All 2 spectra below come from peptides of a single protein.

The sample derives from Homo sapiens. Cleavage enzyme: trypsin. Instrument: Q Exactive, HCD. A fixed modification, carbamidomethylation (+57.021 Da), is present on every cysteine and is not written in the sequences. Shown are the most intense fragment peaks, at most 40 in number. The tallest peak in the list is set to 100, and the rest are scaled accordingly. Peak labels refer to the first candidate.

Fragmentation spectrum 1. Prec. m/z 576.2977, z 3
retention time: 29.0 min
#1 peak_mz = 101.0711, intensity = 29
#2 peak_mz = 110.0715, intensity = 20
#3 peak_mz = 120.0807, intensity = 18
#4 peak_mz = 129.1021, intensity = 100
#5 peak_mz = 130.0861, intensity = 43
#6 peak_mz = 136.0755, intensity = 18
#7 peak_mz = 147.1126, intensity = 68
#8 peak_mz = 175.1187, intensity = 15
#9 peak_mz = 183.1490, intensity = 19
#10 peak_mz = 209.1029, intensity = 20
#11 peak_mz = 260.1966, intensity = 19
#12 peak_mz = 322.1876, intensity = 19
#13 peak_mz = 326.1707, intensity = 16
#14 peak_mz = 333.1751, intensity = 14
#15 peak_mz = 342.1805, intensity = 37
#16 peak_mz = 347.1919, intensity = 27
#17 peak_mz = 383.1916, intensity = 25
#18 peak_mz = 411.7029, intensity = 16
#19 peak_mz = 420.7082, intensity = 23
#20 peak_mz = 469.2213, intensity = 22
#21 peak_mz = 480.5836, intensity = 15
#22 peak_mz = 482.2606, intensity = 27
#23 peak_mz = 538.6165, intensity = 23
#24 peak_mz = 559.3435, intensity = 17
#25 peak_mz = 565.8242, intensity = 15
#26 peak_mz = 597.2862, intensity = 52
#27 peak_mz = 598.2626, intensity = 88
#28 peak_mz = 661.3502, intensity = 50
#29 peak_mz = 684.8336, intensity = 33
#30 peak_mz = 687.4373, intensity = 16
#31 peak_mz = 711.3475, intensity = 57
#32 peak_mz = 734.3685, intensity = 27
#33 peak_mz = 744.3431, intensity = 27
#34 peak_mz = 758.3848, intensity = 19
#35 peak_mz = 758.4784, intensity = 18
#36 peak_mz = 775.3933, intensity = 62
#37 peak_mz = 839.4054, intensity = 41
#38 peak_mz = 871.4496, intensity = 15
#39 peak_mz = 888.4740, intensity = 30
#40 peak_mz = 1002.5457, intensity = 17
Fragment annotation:
101.07: imm Q
110.07: imm H
129.10: y1-H2O
130.09: y1-NH3
147.11: y1
209.10: b2
322.19: b3
347.19: y3
469.22: b4
598.26: b5
661.35: y7
711.35: b6
775.39: y8
839.41: b7
871.45: y9-NH3
888.47: y9
Putative IDs:
1) AHIM(ox)EIQLNGGTVAEK (confident)

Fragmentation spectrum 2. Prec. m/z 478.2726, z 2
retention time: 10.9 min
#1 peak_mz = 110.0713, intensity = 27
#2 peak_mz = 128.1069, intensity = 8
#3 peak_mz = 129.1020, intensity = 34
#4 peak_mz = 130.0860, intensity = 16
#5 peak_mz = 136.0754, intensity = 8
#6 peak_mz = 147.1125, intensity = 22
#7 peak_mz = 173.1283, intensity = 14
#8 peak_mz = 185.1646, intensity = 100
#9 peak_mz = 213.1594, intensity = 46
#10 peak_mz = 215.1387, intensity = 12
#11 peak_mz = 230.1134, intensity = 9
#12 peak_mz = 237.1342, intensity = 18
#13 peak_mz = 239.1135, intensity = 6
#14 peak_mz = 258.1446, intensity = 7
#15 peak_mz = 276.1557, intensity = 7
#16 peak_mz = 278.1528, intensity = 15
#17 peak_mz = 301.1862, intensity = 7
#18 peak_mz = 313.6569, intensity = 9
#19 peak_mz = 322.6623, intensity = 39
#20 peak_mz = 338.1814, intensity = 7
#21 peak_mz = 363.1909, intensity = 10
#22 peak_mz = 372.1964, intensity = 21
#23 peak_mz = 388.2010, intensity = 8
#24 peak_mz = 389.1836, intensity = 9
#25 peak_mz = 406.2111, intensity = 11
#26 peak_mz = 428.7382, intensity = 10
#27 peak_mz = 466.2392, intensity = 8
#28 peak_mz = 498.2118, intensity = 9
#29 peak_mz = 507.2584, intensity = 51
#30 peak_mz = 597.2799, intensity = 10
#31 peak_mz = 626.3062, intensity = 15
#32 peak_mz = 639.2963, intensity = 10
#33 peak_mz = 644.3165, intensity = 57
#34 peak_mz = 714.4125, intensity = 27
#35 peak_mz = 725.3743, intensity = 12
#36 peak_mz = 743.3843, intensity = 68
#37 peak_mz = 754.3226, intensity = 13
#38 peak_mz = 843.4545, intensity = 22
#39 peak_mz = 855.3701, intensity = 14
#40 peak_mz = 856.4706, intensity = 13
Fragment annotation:
110.07: imm H
129.10: y1-H2O
130.09: y1-NH3
147.11: y1
185.16: a2
213.16: b2
230.11: int TQ
237.13: int VH
239.11: int HT
278.15: y2
313.66: y5-H2O++
322.66: y5++
338.18: int VHT
363.19: y6-H2O++
372.20: y6++
388.20: y3-H2O
389.18: y3-NH3
406.21: y3
428.74: y7++
466.24: int VHTQ
498.21: int HTQM
507.26: y4
626.31: y5-H2O
644.32: y5
725.37: y6-H2O
743.38: y6
856.47: y7
Putative IDs:
1) VIVHTQMK (confident)

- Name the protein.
  Ribosomal protein uL3-like (RPL3L, Q92901).

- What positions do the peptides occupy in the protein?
  VIVHTQMK (162-169), AHIMEIQLNGGTVAEK (178-193).

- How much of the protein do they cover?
  6% of the sequence (24 out of 407 residues).